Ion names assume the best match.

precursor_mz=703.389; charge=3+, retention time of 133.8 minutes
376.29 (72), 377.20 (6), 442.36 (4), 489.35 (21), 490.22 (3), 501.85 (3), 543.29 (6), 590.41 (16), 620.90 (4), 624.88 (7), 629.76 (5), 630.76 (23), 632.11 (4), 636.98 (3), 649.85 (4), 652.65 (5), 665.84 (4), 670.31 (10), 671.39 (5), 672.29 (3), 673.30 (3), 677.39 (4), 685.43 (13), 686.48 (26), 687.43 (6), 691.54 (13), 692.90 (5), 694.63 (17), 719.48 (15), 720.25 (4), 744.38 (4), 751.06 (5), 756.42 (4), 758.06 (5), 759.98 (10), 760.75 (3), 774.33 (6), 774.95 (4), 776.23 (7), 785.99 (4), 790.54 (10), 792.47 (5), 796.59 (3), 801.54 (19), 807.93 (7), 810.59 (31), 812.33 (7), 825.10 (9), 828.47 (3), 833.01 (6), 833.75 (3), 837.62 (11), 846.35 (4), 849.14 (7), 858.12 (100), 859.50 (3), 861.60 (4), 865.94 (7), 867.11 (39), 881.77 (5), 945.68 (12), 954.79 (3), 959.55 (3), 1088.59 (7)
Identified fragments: 376.29: y1 +K(+229.16); 489.35: y2 +L; 590.41: y3 +T; 719.48: y4 +E; 442.36: b4; 543.29: b5 +T; 846.35: b8 +SSE; 959.55: b9 +L; 1088.59: b10 +E; 759.98: b14^2+; 810.59: b15^2+ +T; 867.11: b16^2+ +L; 825.10: y13-18^2+; 945.68: y15-18^2+; 828.47: b8-18; 686.48: b13-18^2+; 801.54: b15-18^2+; 858.12: b16-18^2+; 377.20: y1 isotope; 490.22: y2 isotope
Assignment: TVQLTSSELESTLETLK(+229.16)
Est. probability: 0.99
Theoretical neutral mass: 2107.1463 Da | Cleavages seen: 9 of 16 | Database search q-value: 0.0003 | Protein match: Leucine-rich PPR motif-containing protein, mitochondrial (LRPPRC, P42704) | Organism: Homo sapiens | Observed mass: 2107.145 Da | Stretches of unproven order: T1-L4, S6-E8, S11-L13

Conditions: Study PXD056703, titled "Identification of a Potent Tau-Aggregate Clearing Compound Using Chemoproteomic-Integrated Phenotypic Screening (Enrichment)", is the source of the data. In terms of species, the sample is from Homo sapiens. Conditions of this sample: strain: SH-SY5Y; material: cell lysate; extract: streptavidin enrichment of probe-labelled proteins. The protein sample was treated with trypsin for digestion. Run on Orbitrap Fusion Lumos, fragmented with CID. Fragment m/z values are accurate only to about 0.5.